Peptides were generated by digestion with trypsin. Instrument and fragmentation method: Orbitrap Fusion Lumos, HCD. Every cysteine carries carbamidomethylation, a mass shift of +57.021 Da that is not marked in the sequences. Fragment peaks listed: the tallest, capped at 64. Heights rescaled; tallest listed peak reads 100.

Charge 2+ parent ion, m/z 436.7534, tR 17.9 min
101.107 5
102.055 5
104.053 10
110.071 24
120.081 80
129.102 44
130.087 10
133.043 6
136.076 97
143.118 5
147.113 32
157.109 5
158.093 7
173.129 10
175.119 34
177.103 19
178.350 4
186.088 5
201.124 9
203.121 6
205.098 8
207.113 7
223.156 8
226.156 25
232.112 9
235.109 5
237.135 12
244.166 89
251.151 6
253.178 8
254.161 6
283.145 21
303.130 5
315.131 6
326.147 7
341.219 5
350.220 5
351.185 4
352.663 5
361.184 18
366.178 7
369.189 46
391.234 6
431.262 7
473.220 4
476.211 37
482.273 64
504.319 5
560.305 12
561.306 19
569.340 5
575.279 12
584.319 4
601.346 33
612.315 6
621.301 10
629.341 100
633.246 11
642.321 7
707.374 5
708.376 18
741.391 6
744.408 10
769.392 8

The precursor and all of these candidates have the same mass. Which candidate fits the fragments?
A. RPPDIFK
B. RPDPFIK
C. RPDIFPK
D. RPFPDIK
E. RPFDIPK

Best fit: C
Match counts for b and y ions: 2 for A, 4 for B, 8 for C, 2 for D and 4 for E.

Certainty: confident
Marked peaks: Imm-K at 101.107; Imm-F at 120.081; y_1-H2O at 129.102; y_1-NH3 at 130.087; y_1 at 147.113; y_2-H2O at 226.156; b_2-NH3 at 237.135; y_2 at 244.166; b_2 at 254.161; b_3 at 369.189; y_3 at 391.234; b_4 at 482.273; y_4 at 504.319; a_5 at 601.346; b_5-NH3 at 612.315; b_5 at 629.341